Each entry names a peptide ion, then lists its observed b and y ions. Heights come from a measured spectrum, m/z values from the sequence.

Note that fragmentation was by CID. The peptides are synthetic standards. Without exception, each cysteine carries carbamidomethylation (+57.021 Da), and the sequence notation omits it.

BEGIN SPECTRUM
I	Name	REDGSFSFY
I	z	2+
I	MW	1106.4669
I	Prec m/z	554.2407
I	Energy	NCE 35
182.081=320 (y1),286.151=10 (b2),329.150=290 (y2),390.170=30 (b7^2),
416.182=120 (y3),458.199=20 (b4),463.704=250 (b8^2),545.231=490 (b5),
563.250=30 (y4),692.300=250 (b6),779.332=430 (b7),926.400=1000 (b8)
END SPECTRUM

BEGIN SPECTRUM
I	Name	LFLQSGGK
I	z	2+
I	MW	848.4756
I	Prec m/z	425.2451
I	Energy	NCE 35
261.156=400 (y3),348.188=60 (y4),368.703=20 (y7^2),374.244=60 (b3),
476.246=130 (y5),502.302=30 (b4),589.334=1000 (b5),736.399=80 (y7)
END SPECTRUM

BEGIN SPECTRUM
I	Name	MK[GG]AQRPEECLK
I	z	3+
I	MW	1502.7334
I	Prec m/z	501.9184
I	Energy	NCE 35
365.195=70 (b5^2),374.186=70 (b2),388.186=20 (y6^2),420.228=30 (y3),
445.223=30 (b3),466.237=70 (y7^2),478.243=10 (b7^2),530.266=110 (y8^2),
542.764=10 (b8^2),549.270=20 (y4),565.785=1000 (y9^2),573.281=10 (b4),
622.779=180 (b9^2),678.313=20 (y5),679.321=70 (b10^2),686.854=210 (y10^2),
775.365=60 (y6)
END SPECTRUM

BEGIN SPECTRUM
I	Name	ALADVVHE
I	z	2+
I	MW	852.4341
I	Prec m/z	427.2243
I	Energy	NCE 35
185.128=350 (b2),256.166=70 (b3),285.119=50 (y2),335.164=40 (y6^2),
353.698=10 (b7^2),371.193=60 (b4),384.188=130 (y3),391.706=40 (y7^2),
470.261=90 (b5),483.256=50 (y4),569.329=30 (b6),598.283=160 (y5),
669.320=1000 (y6),706.388=20 (b7)
END SPECTRUM